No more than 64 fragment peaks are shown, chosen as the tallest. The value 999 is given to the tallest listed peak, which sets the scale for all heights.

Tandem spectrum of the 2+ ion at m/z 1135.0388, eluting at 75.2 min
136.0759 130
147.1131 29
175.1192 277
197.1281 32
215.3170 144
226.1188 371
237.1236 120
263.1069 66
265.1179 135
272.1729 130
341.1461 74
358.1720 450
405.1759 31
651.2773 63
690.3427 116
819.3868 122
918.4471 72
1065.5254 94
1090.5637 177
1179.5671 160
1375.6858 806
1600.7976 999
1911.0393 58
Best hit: TYFGAEPQPVNFVEASDQ(deam)IR, fairly high
Molecular formula: C102H149N25O34
Mass error: -3.0 ppm
Explained intensity: 76%
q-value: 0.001
Peaks accounted for:
136.0759 130 imm Y
147.1131 29 ?
175.1192 277 y1+
197.1281 32 int. PV
215.3170 144 ?
226.1188 371 int. PQ
237.1236 120 a2+
263.1069 66 ?
265.1179 135 b2+
272.1729 130 ?
341.1461 74 ?
358.1720 450 ?
405.1759 31 int. FGAE
651.2773 63 b6-H2O+
690.3427 116 y6+
819.3868 122 y7+
918.4471 72 y8+
1065.5254 94 y9+
1090.5637 177 ?
1179.5671 160 y10+
1375.6858 806 y12+
1600.7976 999 y14+
1911.0393 58 ?

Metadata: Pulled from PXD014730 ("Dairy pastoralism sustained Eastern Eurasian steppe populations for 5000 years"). Source species: Homo sapiens. Enzyme: trypsin. MS/MS acquired on Q Exactive.